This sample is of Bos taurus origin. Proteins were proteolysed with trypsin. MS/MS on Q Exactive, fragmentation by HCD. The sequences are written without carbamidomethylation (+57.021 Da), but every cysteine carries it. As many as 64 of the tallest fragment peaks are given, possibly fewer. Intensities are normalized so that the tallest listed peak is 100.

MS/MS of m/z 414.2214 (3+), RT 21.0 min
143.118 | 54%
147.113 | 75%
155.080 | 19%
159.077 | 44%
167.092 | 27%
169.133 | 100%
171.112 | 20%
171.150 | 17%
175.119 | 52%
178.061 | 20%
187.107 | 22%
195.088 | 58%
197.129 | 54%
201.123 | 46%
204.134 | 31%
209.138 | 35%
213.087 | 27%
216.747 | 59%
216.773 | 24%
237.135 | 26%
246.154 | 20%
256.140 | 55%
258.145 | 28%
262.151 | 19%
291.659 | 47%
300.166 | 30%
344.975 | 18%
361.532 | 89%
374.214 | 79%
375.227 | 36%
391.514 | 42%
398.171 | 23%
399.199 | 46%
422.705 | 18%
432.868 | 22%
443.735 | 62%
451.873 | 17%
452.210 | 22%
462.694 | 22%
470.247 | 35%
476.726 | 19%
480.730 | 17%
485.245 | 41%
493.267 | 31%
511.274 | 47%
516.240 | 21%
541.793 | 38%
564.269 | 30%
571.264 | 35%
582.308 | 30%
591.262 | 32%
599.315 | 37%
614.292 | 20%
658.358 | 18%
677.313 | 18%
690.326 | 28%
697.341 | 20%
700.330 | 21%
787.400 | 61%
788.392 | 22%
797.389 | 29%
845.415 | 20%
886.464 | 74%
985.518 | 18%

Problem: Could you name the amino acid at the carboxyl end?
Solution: Lysine, i.e. K.

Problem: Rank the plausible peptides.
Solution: ASPVVEERPEK
Chance of being right: 99%

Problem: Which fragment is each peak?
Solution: 147.113 [y1+], 159.077 [b2+], 187.107 [y3++], 258.145 [y2-H2O+], 361.532 [y9+++], 443.735 [y7++], 493.267 [y8++], 541.793 [y9++], 658.358 [y5+], 787.400 [y6+], 886.464 [y7+], 985.518 [y8+]
Likely interfering peptide: GAAVGHQGEFDAHQAR, 4+, precursor 413.45. Ions: 175.119 [y1+], 246.154 [y2+], 374.214 [y3+], 511.274 [y4+], 582.308 [y5+], 697.341 [y6+]